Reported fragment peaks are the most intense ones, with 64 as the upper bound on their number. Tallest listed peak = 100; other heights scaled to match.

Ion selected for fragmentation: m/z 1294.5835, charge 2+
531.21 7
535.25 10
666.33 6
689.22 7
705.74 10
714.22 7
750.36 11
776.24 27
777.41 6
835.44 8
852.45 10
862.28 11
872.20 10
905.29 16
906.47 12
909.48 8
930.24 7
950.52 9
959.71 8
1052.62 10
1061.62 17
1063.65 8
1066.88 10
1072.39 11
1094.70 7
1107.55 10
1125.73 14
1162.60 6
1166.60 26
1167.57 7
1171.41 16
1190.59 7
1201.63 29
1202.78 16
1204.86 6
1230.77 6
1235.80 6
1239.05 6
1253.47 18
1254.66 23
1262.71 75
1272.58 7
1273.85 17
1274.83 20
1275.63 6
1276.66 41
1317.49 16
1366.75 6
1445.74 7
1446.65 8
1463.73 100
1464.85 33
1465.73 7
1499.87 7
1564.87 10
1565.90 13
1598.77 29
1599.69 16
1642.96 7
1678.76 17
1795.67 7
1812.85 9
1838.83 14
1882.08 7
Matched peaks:
689.22 → y5
776.24 → y6 +S
905.29 → y7 +E
1052.62 → y8 +F
1166.60 → y9 +N
1253.47 → y10 +S
1366.75 → y11 +L
1463.73 → y12 +P
1564.87 → y13 +T
1678.76 → y14 +N
1838.83 → y15 +C(cam)
1171.41 → y20(2+)
750.36 → b7
1125.73 → b10 +C(cam)NT
1812.85 → b16
535.25 → y4-NH3
1445.74 → y12-H2O
1446.65 → y12-NH3
1162.60 → y20-H2O(2+)
1107.55 → b10-H2O
1317.49 → b12-H2O
1795.67 → b16-NH3
777.41 → y6 isotope
1167.57 → y9 isotope
1464.85 → y12 isotope
Best hit: VM(ox)PFSTAC(cam)NTPLSNFESHQNYK (0.99)
PTMs: oxidation on M2 and carbamidomethylation on C8
Elemental formula: C112H166N30O37S2
Calculated mass: 2587.1472 Da
Matched intensity: 44%
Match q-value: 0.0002
Organism: Homo sapiens
Observed mass: 2587.152 Da
Order taken from the database: V1-M2, P3-A7, H18-K22

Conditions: The analysed material came from Homo sapiens. The sample: strain: HEK293T; material: cells; extract: anti-Flag affinity purification eluate, in-gel tryptic digest. Enzyme: trypsin. Instrument used: Orbitrap Fusion Lumos. Fragmentation used: CID. Low-resolution MS/MS; allow 0.5 m/z on fragment masses.